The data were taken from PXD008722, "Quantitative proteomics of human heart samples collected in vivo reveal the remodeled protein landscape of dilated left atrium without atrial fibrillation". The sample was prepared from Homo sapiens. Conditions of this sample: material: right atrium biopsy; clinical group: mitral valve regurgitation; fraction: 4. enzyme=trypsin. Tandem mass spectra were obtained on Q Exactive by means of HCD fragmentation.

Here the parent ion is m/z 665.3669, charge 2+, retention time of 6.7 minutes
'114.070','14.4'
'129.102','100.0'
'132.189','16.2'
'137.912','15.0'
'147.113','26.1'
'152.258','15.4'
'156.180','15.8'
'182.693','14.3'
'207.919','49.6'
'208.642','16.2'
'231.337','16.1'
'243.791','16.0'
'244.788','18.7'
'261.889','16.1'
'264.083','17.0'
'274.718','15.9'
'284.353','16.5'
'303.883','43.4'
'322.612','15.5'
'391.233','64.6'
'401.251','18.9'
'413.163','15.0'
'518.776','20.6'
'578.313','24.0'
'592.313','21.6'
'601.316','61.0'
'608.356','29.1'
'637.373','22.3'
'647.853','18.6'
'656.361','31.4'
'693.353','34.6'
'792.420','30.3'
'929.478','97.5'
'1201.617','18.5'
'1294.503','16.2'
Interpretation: KSGKHVTNSPFK (99%)
Elemental formula: C59H96N18O17 | Calculated mass: 1328.7201 Da | Cleavages seen: 8 of 11 | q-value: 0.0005 | Protein: Filamin-C (FLNC, Q14315) | Location: 2019-2030 | Organism: Homo sapiens
Explained peaks:
y1-18 129.10
y1 147.11
y3 391.23
b4 401.25
b10(2+) 518.78
y5 592.31
y11(2+) 601.32
b6 637.37
precursor-18(2+) 656.36
y6 693.35
y7 792.42
y8 929.48
y11 1201.62